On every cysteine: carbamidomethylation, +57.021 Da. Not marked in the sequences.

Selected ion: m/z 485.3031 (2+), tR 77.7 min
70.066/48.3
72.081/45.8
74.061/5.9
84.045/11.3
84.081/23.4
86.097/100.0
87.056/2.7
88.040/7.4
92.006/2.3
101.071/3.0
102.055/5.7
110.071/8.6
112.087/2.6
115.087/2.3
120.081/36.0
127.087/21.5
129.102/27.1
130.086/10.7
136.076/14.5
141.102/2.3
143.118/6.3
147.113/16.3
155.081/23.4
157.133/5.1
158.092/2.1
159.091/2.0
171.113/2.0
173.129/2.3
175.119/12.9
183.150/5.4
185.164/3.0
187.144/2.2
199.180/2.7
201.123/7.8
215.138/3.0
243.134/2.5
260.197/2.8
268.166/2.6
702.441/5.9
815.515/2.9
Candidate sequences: {"GPLELSLLK": "firm, 98%"}
Modifications: none
Formula: C45H80N10O13
Theoretical neutral mass: 968.5906 Da
Precursor mass error: +1.0 ppm
Cleavages seen: 4 of 8
Protein: Thioredoxin domain-containing protein (PANT1444_LOCUS7604, A0A7S0EEA5)
Residues: 357-365
Organism: Phaeocystis antarctica
Measured neutral mass: 968.592 Da
Residues the ladder does not order: G1-P2, E4-L7
Peak labels:
70.066/48.3 (Imm-P)
72.081/45.8 (unassigned)
74.061/5.9 (unassigned)
84.045/11.3 (Imm-E-H2O)
84.081/23.4 (Imm-K-NH3)
86.097/100.0 (Imm-L/I)
87.056/2.7 (unassigned)
88.040/7.4 (unassigned)
92.006/2.3 (unassigned)
101.071/3.0 (unassigned)
102.055/5.7 (Imm-E)
110.071/8.6 (unassigned)
112.087/2.6 (unassigned)
115.087/2.3 (unassigned)
120.081/36.0 (unassigned)
127.087/21.5 (a2+)
129.102/27.1 (y1-H2O+)
130.086/10.7 (y1-NH3+)
136.076/14.5 (unassigned)
141.102/2.3 (unassigned)
143.118/6.3 (unassigned)
147.113/16.3 (y1+)
155.081/23.4 (b2+)
157.133/5.1 (unassigned)
158.092/2.1 (unassigned)
159.091/2.0 (unassigned)
171.113/2.0 (unassigned)
173.129/2.3 (int(LS-CO))
175.119/12.9 (unassigned)
183.150/5.4 (unassigned)
185.164/3.0 (unassigned)
187.144/2.2 (unassigned)
199.180/2.7 (unassigned)
201.123/7.8 (int(LS))
215.138/3.0 (int(LE-CO))
243.134/2.5 (int(LE))
260.197/2.8 (y2+)
268.166/2.6 (b3+)
702.441/5.9 (y6+)
815.515/2.9 (unassigned)

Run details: Source organism: Phaeocystis antarctica. Digestion enzyme: trypsin. The data come from Q Exactive.